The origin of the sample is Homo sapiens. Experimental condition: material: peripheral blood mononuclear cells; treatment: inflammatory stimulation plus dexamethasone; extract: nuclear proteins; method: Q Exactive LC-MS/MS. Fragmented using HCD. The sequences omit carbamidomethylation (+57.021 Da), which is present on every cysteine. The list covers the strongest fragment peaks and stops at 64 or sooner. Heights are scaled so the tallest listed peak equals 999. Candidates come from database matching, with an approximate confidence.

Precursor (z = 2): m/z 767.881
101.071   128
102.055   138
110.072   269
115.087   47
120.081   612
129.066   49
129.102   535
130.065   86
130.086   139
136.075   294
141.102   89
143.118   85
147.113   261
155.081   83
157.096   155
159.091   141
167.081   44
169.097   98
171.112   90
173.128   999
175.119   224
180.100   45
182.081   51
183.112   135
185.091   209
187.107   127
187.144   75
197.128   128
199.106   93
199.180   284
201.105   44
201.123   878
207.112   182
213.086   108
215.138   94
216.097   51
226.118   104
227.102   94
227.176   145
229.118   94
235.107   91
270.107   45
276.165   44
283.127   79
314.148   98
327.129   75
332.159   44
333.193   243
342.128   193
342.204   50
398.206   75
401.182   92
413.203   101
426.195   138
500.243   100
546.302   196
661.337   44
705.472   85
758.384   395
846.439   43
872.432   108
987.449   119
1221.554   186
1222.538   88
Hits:
- SLISFDNPDGGVWK (0.99)
Modifications: none; Chemical formula: C70H103N17O22; Protein match: Alpha-mannosidase 2 (MAN2A1, Q16706)
Peak assignments:
101.071   128 = ?
102.055   138 = ?
110.072   269 = ?
115.087   47 = ?
120.081   612 = imm. F
129.066   49 = ?
129.102   535 = y1-H2O
130.065   86 = ?
130.086   139 = y1-NH3
136.075   294 = ?
141.102   89 = ?
143.118   85 = ?
147.113   261 = y1
155.081   83 = ?
157.096   155 = internal GV
159.091   141 = imm. W
167.081   44 = ?
169.097   98 = ?
171.112   90 = ?
173.128   999 = a2
175.119   224 = ?
180.100   45 = ?
182.081   51 = ?
183.112   135 = b2-H2O
185.091   209 = internal PD-CO
187.107   127 = ?
187.144   75 = ?
197.128   128 = ?
199.106   93 = ?
199.180   284 = internal LI-CO
201.105   44 = ?
201.123   878 = b2
207.112   182 = internal SF-CO
213.086   108 = internal PD
215.138   94 = ?
216.097   51 = ?
226.118   104 = ?
227.102   94 = ?
227.176   145 = internal LI
229.118   94 = ?
235.107   91 = internal SF
270.107   45 = internal PDG
276.165   44 = ?
283.127   79 = ?
314.148   98 = ?
327.129   75 = internal DNP
332.159   44 = ?
333.193   243 = y2
342.128   193 = ?
342.204   50 = ?
398.206   75 = ?
401.182   92 = ?
413.203   101 = ?
426.195   138 = internal PDGGV
500.243   100 = ?
546.302   196 = y5
661.337   44 = y6
705.472   85 = ?
758.384   395 = y7
846.439   43 = ?
872.432   108 = y8
987.449   119 = y9
1221.554   186 = y11
1222.538   88 = ?